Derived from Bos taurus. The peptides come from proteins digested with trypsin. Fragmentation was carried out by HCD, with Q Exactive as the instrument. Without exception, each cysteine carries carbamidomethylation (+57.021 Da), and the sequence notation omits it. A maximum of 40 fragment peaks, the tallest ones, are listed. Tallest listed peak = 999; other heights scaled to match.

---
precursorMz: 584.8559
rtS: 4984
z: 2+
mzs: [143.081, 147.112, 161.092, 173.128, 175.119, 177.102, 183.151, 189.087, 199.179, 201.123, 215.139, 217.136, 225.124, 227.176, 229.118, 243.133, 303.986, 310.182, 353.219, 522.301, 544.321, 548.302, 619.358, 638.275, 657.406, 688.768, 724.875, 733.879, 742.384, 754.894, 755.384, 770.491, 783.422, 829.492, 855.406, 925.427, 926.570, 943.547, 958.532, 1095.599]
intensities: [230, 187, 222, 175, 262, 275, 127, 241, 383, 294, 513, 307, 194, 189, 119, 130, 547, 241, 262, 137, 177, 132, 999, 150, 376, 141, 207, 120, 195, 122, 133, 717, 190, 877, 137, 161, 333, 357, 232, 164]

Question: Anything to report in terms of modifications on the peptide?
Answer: No modifications to list.

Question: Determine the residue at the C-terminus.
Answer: R (arginine).

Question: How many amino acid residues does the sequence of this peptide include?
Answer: The peptide has 10 residues.

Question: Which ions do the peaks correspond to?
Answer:
y1 +R 175.119
y4 +QQL 544.321
y5 +L 657.406
y6 +L 770.491
y8 +GV 926.570
b2 +EI 243.133
b2-H2O 225.124
a2 215.139

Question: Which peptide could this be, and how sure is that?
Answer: EIGVLLQQLR
Assignment confidence: almost certain
Further peaks fit a co-eluting peptide: STVEELHEPIPSLFR (3+, m/z 585.31): b2 189.087, y4 522.301, y5 619.358, y7 829.492, b8 925.427, y8 958.532, y9 1095.599